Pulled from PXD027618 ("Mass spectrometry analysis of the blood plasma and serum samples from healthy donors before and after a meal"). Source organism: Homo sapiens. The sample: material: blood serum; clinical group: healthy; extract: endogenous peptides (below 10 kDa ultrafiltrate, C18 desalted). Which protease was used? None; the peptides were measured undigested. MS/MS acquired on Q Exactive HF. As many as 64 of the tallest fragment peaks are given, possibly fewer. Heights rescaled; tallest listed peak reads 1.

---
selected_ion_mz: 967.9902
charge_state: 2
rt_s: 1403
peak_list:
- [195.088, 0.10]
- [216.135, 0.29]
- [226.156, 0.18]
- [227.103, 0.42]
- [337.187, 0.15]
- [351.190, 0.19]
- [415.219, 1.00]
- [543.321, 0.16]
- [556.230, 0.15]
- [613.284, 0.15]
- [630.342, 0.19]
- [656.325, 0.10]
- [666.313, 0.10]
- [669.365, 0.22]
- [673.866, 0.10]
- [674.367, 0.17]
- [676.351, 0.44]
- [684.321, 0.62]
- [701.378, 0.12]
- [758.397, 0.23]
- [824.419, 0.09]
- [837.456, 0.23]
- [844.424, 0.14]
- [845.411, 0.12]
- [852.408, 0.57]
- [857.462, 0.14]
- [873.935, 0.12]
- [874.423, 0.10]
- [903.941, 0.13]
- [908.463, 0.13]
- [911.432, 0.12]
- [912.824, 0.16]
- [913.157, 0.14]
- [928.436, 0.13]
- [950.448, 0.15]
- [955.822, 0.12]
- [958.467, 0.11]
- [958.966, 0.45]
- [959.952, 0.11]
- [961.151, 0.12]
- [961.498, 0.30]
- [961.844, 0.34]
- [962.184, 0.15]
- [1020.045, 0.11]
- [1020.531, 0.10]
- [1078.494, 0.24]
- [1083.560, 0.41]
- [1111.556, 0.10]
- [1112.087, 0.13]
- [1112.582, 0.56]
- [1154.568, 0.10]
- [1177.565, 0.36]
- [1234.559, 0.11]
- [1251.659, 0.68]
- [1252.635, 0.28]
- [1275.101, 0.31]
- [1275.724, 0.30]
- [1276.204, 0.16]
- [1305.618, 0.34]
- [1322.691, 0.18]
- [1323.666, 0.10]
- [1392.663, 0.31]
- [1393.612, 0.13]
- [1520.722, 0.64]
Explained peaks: {"216.135": "internal-SK", "226.156": "b2", "227.103": "internal-PE", "337.187": "b3-18", "415.219": "y4", "543.321": "y5", "613.284": "b5", "630.342": "y6", "656.325": "a6", "666.313": "b6-18", "684.321": "b6", "701.378": "y7", "758.397": "y8", "824.419": "a8", "852.408": "b8", "857.462": "y9", "873.935": "b17^2", "903.941": "y18^2", "958.966": "p-18^2", "1078.494": "b10", "1083.560": "y11", "1177.565": "b11", "1251.659": "y13", "1305.618": "b13", "1322.691": "y14", "1392.663": "b14"}
Possible sequences:
  KPEEEAPAPEVGASKPEGI, probability 99%
Mass error: +1.3 ppm
Share of listed intensity explained: 52%
Protein: Vitronectin (VTN, P04004)
Location: 117-135
Residues the ladder does not order: P7-A8, P9-E10, P16-E17, G18-I19